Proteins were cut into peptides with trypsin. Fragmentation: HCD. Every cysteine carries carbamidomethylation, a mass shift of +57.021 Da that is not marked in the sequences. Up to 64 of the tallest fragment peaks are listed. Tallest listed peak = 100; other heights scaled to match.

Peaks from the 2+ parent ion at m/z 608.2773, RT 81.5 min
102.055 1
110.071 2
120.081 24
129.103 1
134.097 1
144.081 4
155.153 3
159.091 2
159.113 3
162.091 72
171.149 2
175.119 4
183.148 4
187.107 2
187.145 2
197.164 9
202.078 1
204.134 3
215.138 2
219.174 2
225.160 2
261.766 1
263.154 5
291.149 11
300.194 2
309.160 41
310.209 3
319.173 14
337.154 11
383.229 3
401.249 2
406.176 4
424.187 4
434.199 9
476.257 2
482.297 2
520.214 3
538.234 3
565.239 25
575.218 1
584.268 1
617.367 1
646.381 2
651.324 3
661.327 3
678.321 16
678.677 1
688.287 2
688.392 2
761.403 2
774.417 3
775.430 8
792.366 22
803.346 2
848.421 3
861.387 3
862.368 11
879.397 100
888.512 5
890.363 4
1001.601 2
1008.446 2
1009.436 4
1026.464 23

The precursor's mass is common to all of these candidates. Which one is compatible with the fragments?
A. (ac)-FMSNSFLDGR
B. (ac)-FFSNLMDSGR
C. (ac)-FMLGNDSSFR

B

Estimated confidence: 0.99
Explained peaks: 879.397 y8, 162.091 a1, 309.160 a2, 565.239 y5, 120.081 Imm-F, 1026.464 y9, 792.366 y7, 678.321 y6, 319.173 y3, 862.368 y8-NH3, 337.154 b2, 434.199 y4, 424.187 b3, 175.119 y1, 406.176 b3-H2O, 1009.436 y9-NH3, 861.387 y8-H2O, 520.214 b4-H2O, 538.234 b4, 1008.446 y9-H2O